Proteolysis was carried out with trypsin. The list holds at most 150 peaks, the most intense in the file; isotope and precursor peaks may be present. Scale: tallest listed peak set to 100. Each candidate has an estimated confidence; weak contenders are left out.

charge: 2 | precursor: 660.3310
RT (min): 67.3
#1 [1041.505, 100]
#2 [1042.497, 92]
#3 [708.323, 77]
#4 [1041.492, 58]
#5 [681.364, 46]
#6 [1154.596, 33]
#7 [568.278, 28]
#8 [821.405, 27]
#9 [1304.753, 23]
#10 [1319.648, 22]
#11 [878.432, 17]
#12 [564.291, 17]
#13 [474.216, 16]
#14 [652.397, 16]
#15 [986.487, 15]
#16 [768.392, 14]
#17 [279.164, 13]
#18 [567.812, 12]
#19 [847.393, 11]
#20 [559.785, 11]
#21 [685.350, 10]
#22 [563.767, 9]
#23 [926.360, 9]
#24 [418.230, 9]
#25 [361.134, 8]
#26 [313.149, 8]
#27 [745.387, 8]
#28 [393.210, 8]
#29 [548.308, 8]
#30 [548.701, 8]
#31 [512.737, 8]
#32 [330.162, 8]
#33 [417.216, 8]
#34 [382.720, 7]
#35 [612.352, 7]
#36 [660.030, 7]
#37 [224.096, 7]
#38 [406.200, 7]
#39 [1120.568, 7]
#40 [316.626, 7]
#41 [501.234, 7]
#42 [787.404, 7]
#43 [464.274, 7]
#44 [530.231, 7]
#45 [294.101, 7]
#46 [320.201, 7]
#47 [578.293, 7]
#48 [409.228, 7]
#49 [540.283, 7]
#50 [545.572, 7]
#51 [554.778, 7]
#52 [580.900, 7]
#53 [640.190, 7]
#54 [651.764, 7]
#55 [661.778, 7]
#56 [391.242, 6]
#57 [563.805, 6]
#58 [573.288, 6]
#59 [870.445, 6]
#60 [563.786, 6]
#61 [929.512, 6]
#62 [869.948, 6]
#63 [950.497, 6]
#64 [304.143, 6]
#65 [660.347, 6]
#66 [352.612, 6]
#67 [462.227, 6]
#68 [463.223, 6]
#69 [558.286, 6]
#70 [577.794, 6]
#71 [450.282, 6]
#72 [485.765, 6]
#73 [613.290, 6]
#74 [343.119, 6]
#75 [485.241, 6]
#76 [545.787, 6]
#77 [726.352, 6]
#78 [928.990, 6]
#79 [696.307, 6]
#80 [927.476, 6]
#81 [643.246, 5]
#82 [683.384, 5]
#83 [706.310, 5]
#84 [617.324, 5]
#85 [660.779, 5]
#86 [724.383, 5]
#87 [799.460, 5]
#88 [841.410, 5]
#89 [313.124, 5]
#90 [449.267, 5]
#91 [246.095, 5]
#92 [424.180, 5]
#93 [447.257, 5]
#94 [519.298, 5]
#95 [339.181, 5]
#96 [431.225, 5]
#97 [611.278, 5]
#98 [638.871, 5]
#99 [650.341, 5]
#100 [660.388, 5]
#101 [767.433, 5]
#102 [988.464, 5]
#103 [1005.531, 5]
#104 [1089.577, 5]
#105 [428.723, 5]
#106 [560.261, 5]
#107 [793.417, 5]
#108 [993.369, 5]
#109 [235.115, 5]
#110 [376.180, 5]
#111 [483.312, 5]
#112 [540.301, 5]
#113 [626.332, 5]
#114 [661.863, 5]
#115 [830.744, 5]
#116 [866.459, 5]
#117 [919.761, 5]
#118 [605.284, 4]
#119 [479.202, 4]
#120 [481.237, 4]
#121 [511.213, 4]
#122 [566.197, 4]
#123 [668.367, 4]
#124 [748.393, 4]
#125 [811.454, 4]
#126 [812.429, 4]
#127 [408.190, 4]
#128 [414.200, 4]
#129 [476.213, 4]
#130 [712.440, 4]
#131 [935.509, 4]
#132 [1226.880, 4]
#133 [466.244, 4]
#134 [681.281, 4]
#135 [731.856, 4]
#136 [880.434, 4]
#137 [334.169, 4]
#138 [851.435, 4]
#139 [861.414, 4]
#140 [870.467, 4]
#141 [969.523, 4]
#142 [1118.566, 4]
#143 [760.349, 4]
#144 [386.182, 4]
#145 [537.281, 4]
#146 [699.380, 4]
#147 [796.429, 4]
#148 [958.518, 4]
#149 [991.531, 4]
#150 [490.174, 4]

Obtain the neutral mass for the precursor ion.
1318.647 Da, calculated as (m/z − 1.00728) × 2.

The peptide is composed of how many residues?
Its length is 12 residues.

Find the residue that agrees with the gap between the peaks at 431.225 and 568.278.
Spacing 137.053 -> histidine (H), residue mass 137.059.

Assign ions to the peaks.
279.164 -> y2 | 986.487 -> y9 | 334.169 -> b3 | 431.225 -> b4 | 568.278 -> b5 | 681.364 -> b6 | 768.392 -> b7 | 1041.505 -> b10 | 1154.596 -> b11 | 577.794 -> b11++ | 376.180 -> y3-H2O | 851.435 -> b8-H2O | 1319.648 -> precursor | 361.134 -> internal STGD | 578.293 -> b11++ M+1

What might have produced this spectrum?
YGIPHISTGDIF (0.99)